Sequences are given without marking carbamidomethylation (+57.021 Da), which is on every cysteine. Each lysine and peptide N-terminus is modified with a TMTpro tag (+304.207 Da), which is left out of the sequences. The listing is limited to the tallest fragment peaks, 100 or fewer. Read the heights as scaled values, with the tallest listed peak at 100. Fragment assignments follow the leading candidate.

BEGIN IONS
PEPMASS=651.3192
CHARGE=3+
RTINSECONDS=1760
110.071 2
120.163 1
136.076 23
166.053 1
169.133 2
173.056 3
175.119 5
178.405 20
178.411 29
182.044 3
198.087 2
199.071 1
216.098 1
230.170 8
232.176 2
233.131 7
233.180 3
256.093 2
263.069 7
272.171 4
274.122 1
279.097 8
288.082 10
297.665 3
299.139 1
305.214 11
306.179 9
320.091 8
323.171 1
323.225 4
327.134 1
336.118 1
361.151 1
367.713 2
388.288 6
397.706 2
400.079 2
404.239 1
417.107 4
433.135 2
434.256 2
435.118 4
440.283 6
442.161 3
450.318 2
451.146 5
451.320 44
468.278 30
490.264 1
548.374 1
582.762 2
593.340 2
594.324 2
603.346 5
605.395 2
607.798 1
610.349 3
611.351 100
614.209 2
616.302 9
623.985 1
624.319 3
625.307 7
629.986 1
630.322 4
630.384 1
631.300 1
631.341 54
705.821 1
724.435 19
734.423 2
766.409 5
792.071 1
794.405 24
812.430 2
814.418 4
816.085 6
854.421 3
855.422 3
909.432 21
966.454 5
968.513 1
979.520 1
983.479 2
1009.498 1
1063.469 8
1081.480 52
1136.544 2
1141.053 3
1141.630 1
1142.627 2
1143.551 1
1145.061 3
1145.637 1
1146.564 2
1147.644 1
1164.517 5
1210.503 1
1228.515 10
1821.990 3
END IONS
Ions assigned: 451.320 y1; 611.351 y2; 306.179 y2(2+); 724.435 y3; 468.278 b1; 631.341 b2; 794.405 b3; 909.432 b4; 966.454 b5; 1081.480 b6; 1228.515 b7; 593.340 y2-H2O; 594.324 y2-NH3; 297.665 y2-NH3(2+); 979.520 y6-CH4SO; 1063.469 b6-H2O; 1164.517 b7-CH4SO; 1210.503 b7-H2O; 440.283 a1; 603.346 a2; 766.409 a3; 629.986 precursor-CH4SO(3+); 173.056 internal DG; 263.069 internal DM[+15.9949]; 274.122 internal IC; 279.097 internal YD; 288.082 internal DGD; 299.139 internal YY-CO; 320.091 internal GDM[+15.9949]; 327.134 internal YY; 336.118 internal YDG; 435.118 internal DGDM[+15.9949]; 442.161 internal YYD; 451.146 internal YDGD; 136.076 immonium Y; 305.214 intact tag
Sequences that fit:
#1 YYYDGDM[+15.9949]ICK [0.99]
Precursor mass error: +0.3 ppm | Matched intensity: 70% | Cleavages seen: 9 of 9 | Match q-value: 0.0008 | From protein: GA-binding protein alpha chain (GABPA, Q06546) | Neutral mass: 1950.936 Da | Order not fixed by the main ion series: none

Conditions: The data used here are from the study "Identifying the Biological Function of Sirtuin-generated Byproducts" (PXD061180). Sample organism: Homo sapiens. Conditions of this sample: strain: HCT116; material: cell lysate; extract: soluble fraction after 48-58 °C heat gradient; multiplexed treatments: water control, O-acetyl-ADP-ribose, ADP-ribose, nicotinamide, NAD, AMP (1 mM each). Proteolysis was carried out with trypsin. Fragment spectra were generated by HCD and measured on Orbitrap Fusion Lumos.